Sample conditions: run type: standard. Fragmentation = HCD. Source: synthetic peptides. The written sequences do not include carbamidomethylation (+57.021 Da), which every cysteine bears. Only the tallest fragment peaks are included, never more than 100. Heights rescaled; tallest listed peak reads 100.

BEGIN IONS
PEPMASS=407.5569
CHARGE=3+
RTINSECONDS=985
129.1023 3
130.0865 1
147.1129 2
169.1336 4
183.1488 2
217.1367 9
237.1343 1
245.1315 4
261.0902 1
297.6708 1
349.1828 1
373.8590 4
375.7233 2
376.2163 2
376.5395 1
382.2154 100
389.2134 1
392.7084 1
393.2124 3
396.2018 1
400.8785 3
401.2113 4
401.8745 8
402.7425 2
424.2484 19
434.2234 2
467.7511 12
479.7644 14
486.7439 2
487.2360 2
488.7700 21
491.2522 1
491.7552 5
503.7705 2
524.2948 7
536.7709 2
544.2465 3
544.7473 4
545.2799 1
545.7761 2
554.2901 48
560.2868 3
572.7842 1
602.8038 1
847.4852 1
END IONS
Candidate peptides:
- IMEPHRPNVK (prob. 99%)
Mods: none
Formula: C53H89N17O14S
Calculated mass: 1219.6496 Da
Intensity explained: 41%
Bond coverage: 5 of 9
Order taken from the database: H5-V9
Assignments: 147.1129 (y1 +K) | 375.7233 (y6(2+)) | 847.4852 (y7 +P) | 424.2484 (y7(2+)) | 488.7700 (y8(2+) +E) | 554.2901 (y9(2+) +M) | 245.1315 (b2 +IM) | 129.1023 (y1-H2O) | 130.0865 (y1-NH3) | 479.7644 (y8-H2O(2+)) | 545.2799 (y9-H2O(2+)) | 545.7761 (y9-NH3(2+)) | 217.1367 (a2) | 261.0902 (int ME)